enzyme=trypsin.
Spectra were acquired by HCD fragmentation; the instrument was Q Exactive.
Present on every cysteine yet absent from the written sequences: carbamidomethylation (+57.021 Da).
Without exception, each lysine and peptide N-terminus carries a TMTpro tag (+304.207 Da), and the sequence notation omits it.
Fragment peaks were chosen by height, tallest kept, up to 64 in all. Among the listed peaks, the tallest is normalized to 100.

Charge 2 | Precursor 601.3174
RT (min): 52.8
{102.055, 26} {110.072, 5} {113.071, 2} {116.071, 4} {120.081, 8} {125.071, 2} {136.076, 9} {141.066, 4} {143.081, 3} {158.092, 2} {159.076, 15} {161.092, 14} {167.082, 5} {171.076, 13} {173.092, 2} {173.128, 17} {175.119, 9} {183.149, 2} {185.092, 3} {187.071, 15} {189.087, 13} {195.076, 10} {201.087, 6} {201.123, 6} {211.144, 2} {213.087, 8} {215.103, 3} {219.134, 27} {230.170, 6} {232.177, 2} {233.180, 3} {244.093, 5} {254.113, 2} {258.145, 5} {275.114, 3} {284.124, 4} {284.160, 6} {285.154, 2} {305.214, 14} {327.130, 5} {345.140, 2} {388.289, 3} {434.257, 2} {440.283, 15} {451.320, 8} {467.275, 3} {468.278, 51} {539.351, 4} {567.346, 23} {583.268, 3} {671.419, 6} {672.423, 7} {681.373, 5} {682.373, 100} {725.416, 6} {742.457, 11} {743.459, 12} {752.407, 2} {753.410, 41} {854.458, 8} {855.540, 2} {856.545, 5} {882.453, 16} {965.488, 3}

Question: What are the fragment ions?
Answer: y2 +SL 219.134 | b1 +Y 468.278 | b2 +V 567.346 | b3 +D 682.373 | b4 +A 753.410 | b5 +E 882.453 | y2-H2O 201.123 | b6-H2O 965.488 | a1 440.283 | a2 539.351 | a4 725.416 | a5 854.458 | DA-CO internal 159.076 | TS-CO internal 161.092 | TS-H2O internal 171.076 | AE-CO internal 173.092 | DA internal 187.071 | TS internal 189.087 | AE internal 201.087 | VD internal 215.103 | E immonium 102.055 | Y immonium 136.076 | whole tag 305.214

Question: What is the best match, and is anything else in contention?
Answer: YVDAETSL (fairly confident)

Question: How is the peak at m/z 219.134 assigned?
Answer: The annotation at m/z 219.134 is y2, which stands for the last 2 residues (SL), charge 1+.

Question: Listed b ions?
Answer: b1, b2, b3, b4 and b5.

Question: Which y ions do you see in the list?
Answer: y2.

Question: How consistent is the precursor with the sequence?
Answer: Theoretical m/z = 601.3172, thus error = +0.3 ppm.